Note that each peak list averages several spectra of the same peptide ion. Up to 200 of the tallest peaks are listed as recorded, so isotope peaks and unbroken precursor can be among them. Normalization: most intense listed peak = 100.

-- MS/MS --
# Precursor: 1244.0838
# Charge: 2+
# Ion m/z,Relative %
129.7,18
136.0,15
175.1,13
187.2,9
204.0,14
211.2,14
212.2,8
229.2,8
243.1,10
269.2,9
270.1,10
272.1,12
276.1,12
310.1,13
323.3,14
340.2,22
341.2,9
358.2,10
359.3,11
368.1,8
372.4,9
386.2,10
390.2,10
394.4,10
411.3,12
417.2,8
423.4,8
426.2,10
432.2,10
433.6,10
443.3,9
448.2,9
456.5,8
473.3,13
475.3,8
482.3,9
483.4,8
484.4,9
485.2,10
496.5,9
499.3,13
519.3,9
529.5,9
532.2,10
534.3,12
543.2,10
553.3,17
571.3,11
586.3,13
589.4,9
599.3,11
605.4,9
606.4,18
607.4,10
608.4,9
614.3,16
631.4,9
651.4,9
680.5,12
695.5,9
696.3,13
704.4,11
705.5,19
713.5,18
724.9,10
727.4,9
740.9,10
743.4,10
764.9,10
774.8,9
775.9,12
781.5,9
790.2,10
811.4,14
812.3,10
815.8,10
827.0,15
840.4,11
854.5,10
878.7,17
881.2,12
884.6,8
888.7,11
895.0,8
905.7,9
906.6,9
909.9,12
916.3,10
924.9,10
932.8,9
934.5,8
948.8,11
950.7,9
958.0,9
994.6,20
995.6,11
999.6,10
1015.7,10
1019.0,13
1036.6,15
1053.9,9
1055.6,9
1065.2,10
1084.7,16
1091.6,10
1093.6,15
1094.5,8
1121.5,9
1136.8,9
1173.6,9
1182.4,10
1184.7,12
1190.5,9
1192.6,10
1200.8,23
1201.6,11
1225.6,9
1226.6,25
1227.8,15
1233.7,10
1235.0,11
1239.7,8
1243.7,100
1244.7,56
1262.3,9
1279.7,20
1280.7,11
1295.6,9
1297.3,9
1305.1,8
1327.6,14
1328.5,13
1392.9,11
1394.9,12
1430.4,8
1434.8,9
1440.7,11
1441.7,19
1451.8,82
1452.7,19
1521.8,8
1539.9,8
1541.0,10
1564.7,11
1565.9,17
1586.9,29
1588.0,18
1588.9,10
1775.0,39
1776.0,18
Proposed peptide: GPNVAC(cam)NPLIGDSVVC(cam)EVSETNR (prob. 98%)
Modifications: carbamidomethylation on C6 and carbamidomethylation on C16; Monoisotopic mass: 2486.1530 Da; Explained intensity: 20%; Residues whose order the peaks leave open: G1-N3, V4-C6, P8-I10, G11-D12, C16-E17, T21-N22
Fragment assignments: 175.1 (y1), 269.2 (b3), 390.2 (y3), 519.3 (y4), 599.3 (b6), 606.4 (y5), 695.5 (b7-H2O), 696.3 (b7-NH3), 705.5 (y6), 713.5 (b7), 994.6 (y8), 995.6 (y8 iso1), 1036.6 (b10), 1093.6 (y9 or b11), 1192.6 (y10), 1279.7 (y11), 1280.7 (y11 iso1), 1295.6 (b13), 1451.8 (y13), 1452.7 (y13 iso1), 1775.0 (y16), 1776.0 (y16 iso1)

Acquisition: Sampled organism(s): Zea mays. Fragmentation = HCD. Fragment tolerance: 0.5 m/z.